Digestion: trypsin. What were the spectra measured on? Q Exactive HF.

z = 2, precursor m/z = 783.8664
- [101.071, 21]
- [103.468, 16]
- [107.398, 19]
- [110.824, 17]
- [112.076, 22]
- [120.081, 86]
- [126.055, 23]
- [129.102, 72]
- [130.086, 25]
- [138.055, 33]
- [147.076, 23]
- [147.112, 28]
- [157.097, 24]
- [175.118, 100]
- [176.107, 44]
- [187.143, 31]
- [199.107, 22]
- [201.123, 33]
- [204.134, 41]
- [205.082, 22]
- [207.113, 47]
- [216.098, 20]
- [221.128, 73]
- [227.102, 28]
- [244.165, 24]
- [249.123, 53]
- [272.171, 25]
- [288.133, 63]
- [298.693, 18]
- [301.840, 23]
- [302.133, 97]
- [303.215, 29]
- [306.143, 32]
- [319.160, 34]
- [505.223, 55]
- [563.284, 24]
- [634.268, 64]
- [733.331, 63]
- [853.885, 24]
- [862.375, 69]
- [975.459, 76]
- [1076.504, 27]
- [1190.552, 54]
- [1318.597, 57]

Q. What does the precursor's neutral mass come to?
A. Subtract 1.00728 from the m/z and multiply the result by 2: 1565.718 Da.

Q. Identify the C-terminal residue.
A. Residue: lysine (K).

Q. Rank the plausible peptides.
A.
  FTGANTLEVEGEN(+0.98)GK, probability 99%

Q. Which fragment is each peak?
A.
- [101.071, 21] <?>
- [103.468, 16] <?>
- [107.398, 19] <?>
- [110.824, 17] <?>
- [112.076, 22] <?>
- [120.081, 86] <imm F>
- [126.055, 23] <?>
- [129.102, 72] <y1-H2O>
- [130.086, 25] <y1-NH3>
- [138.055, 33] <?>
- [147.076, 23] <?>
- [147.112, 28] <y1>
- [157.097, 24] <?>
- [175.118, 100] <?>
- [176.107, 44] <?>
- [187.143, 31] <?>
- [199.107, 22] <?>
- [201.123, 33] <?>
- [204.134, 41] <y2>
- [205.082, 22] <?>
- [207.113, 47] <?>
- [216.098, 20] <NT internal>
- [221.128, 73] <a2>
- [227.102, 28] <?>
- [244.165, 24] <?>
- [249.123, 53] <b2>
- [272.171, 25] <?>
- [288.133, 63] <b3-H2O>
- [298.693, 18] <?>
- [301.840, 23] <?>
- [302.133, 97] <y3-NH3>
- [303.215, 29] <?>
- [306.143, 32] <b3>
- [319.160, 34] <y3>
- [505.223, 55] <y5>
- [563.284, 24] <?>
- [634.268, 64] <y6>
- [733.331, 63] <y7>
- [853.885, 24] <?>
- [862.375, 69] <y8>
- [975.459, 76] <y9>
- [1076.504, 27] <y10>
- [1190.552, 54] <y11>
- [1318.597, 57] <y13>

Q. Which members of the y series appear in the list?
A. y1, y2, y3, y5, y6, y7, y8, y9, y10, y11 and y13.